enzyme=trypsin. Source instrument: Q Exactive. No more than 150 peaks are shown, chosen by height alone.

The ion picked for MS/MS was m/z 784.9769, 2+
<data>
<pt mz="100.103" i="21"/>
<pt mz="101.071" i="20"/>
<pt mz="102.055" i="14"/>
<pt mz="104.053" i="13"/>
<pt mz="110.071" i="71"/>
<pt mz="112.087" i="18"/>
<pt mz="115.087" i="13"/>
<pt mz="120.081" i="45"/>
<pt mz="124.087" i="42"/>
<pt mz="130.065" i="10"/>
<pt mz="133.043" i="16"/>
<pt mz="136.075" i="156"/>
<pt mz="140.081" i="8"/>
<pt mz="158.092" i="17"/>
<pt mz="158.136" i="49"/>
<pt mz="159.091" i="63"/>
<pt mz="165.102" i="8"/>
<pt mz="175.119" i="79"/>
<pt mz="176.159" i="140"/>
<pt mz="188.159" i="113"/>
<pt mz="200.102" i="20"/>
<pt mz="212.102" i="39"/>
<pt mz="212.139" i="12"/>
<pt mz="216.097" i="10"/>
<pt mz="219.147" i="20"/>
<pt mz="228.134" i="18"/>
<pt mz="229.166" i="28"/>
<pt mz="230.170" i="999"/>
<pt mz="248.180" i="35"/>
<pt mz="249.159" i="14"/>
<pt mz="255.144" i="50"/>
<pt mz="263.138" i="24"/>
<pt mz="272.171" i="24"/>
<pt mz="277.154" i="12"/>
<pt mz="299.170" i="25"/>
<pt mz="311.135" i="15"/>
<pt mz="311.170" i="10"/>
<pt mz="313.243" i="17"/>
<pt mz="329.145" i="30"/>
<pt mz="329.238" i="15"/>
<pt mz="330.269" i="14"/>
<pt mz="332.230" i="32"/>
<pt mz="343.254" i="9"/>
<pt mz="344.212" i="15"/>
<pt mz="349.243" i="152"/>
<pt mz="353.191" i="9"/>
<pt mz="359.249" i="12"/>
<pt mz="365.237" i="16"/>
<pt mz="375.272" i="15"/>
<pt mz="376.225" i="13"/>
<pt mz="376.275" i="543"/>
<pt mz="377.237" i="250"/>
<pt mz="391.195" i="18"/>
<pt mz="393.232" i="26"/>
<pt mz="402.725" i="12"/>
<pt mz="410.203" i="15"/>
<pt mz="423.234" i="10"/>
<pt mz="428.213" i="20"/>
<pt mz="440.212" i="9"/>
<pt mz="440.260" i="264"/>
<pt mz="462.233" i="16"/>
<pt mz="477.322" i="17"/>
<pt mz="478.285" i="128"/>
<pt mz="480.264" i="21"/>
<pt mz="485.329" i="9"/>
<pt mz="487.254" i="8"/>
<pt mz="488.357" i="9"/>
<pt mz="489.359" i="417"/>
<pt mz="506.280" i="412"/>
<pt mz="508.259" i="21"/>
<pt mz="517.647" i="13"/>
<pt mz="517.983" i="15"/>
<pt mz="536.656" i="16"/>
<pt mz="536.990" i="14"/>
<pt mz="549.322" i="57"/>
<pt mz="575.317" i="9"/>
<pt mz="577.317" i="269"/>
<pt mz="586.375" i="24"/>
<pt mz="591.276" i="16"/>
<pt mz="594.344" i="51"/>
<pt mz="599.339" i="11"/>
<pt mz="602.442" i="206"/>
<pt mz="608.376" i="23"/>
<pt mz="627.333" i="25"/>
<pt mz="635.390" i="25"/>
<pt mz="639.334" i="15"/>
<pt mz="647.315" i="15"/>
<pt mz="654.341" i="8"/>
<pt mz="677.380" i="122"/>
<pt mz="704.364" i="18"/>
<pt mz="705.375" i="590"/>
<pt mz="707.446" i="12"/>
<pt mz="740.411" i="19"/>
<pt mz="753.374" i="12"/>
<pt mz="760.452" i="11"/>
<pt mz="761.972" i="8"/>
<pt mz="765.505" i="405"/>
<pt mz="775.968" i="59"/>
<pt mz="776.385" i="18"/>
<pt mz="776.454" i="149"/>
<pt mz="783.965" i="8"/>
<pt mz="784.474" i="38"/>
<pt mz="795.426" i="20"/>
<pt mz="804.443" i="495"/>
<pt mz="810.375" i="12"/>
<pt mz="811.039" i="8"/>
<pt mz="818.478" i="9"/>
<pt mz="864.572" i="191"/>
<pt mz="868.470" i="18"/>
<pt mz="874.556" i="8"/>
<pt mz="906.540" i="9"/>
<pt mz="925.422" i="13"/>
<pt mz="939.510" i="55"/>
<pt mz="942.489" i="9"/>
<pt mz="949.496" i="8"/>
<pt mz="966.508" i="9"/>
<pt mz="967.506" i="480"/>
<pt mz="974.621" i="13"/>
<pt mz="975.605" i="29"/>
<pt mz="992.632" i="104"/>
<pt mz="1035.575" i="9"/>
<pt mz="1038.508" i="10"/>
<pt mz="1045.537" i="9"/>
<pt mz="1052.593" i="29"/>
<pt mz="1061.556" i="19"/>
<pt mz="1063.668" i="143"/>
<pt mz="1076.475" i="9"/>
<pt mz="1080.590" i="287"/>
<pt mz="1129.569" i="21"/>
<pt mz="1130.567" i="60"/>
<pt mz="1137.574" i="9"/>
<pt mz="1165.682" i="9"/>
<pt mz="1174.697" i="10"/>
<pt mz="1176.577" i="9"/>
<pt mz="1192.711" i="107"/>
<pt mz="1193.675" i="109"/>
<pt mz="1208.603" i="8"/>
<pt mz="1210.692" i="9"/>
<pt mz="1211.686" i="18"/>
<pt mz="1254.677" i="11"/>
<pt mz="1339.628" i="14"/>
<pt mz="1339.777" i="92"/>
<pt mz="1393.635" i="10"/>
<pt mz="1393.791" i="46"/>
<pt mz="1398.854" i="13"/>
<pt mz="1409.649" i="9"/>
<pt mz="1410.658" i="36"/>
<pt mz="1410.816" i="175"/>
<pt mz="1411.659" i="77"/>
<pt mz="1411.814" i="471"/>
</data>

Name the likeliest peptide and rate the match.
(tmt)-FEAQVYILK(tmt) (0.99)

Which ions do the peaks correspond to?
* 101.07 = Imm-Q
* 102.06 = Imm-E
* 120.08 = Imm-F
* 136.08 = Imm-Y
* 200.10 = internal AQ
* 228.13 = internal QV
* 230.17 = cleaved tag
* 249.16 = internal YI-CO
* 263.14 = internal VY
* 277.15 = internal YI
* 299.17 = internal AQV
* 311.14 = internal EAQ-H2O
* 329.15 = internal EAQ
* 349.24 = a1
* 359.25 = y1-NH3
* 376.23 = internal VYI
* 376.28 = y1
* 377.24 = b1
* 391.20 = internal QVY
* 428.21 = internal EAQV
* 462.23 = internal AQVY
* 478.29 = a2
* 489.36 = y2
* 506.28 = b2
* 549.32 = a3
* 577.32 = b3
* 602.44 = y3
* 677.38 = a4
* 705.38 = b4
* 765.51 = y4
* 775.97 = precursor-H2O++
* 776.45 = precursor-NH3++
* 804.44 = b5
* 864.57 = y5
* 939.51 = a6
* 949.50 = b6-H2O
* 967.51 = b6
* 975.61 = y6-NH3
* 992.63 = y6
* 1052.59 = a7
* 1063.67 = y7
* 1080.59 = b7
* 1165.68 = a8
* 1174.70 = y8-H2O
* 1192.71 = y8
* 1193.68 = b8

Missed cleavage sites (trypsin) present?
Zero missed sites.

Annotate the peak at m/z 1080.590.
It is b7 at m/z 1080.590: the first 7 residues (FEAQVYI), charge 1+.

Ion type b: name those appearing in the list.
b1, b2, b3, b4, b5, b6, b7 and b8.